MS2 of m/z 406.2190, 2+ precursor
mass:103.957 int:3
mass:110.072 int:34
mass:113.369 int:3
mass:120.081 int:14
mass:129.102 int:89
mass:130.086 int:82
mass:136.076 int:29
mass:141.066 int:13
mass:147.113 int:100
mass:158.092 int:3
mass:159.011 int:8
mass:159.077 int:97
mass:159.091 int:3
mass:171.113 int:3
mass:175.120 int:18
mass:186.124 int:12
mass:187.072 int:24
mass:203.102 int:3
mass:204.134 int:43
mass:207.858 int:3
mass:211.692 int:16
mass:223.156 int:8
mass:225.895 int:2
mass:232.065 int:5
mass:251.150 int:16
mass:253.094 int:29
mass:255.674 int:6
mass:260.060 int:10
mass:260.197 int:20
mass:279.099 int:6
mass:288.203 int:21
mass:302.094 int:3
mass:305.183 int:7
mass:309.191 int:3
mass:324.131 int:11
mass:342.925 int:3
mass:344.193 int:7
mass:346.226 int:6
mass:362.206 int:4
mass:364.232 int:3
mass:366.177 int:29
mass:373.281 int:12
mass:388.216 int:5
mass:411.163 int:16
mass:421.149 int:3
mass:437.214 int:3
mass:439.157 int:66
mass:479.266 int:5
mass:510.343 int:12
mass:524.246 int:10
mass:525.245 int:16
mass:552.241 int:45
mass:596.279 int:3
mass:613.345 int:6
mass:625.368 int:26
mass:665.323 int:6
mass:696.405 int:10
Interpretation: DADHIIK [secure, 99%]
Theoretical neutral mass: 810.4236 Da; Error: -0.1 ppm; Intensity explained: 73%; Bonds covered: 6 of 6; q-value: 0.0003; Protein: Serine--tRNA ligase (serS, P37464); Location: 68-74; Taxon: Bacillus subtilis; Precursor neutral mass: 810.423 Da
Labelled peaks:
mass:103.957 int:3 annotation:?
mass:110.072 int:34 annotation:imm. H
mass:113.369 int:3 annotation:?
mass:120.081 int:14 annotation:?
mass:129.102 int:89 annotation:y1-H2O
mass:130.086 int:82 annotation:y1-NH3
mass:136.076 int:29 annotation:?
mass:141.066 int:13 annotation:?
mass:147.113 int:100 annotation:y1
mass:158.092 int:3 annotation:?
mass:159.011 int:8 annotation:?
mass:159.077 int:97 annotation:a2
mass:159.091 int:3 annotation:?
mass:171.113 int:3 annotation:?
mass:175.120 int:18 annotation:?
mass:186.124 int:12 annotation:?
mass:187.072 int:24 annotation:b2
mass:203.102 int:3 annotation:?
mass:204.134 int:43 annotation:?
mass:207.858 int:3 annotation:?
mass:211.692 int:16 annotation:?
mass:223.156 int:8 annotation:internal-HI-CO
mass:225.895 int:2 annotation:?
mass:232.065 int:5 annotation:?
mass:251.150 int:16 annotation:internal-HI
mass:253.094 int:29 annotation:internal-DH
mass:255.674 int:6 annotation:y4(2+)
mass:260.060 int:10 annotation:?
mass:260.197 int:20 annotation:y2
mass:279.099 int:6 annotation:?
mass:288.203 int:21 annotation:?
mass:302.094 int:3 annotation:?
mass:305.183 int:7 annotation:?
mass:309.191 int:3 annotation:?
mass:324.131 int:11 annotation:internal-ADH
mass:342.925 int:3 annotation:?
mass:344.193 int:7 annotation:?
mass:346.226 int:6 annotation:?
mass:362.206 int:4 annotation:?
mass:364.232 int:3 annotation:internal-HII
mass:366.177 int:29 annotation:internal-DHI
mass:373.281 int:12 annotation:y3
mass:388.216 int:5 annotation:?
mass:411.163 int:16 annotation:a4
mass:421.149 int:3 annotation:b4-H2O
mass:437.214 int:3 annotation:internal-ADHI
mass:439.157 int:66 annotation:b4
mass:479.266 int:5 annotation:?
mass:510.343 int:12 annotation:y4
mass:524.246 int:10 annotation:a5
mass:525.245 int:16 annotation:?
mass:552.241 int:45 annotation:b5
mass:596.279 int:3 annotation:?
mass:613.345 int:6 annotation:?
mass:625.368 int:26 annotation:y5
mass:665.323 int:6 annotation:b6
mass:696.405 int:10 annotation:y6

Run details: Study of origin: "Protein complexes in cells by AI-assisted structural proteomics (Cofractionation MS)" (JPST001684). Origin (species): Bacillus subtilis subsp. subtilis str. 168. Sample conditions: strain: 168. The peptides come from proteins digested with trypsin. The mass spectrometer was Q Exactive.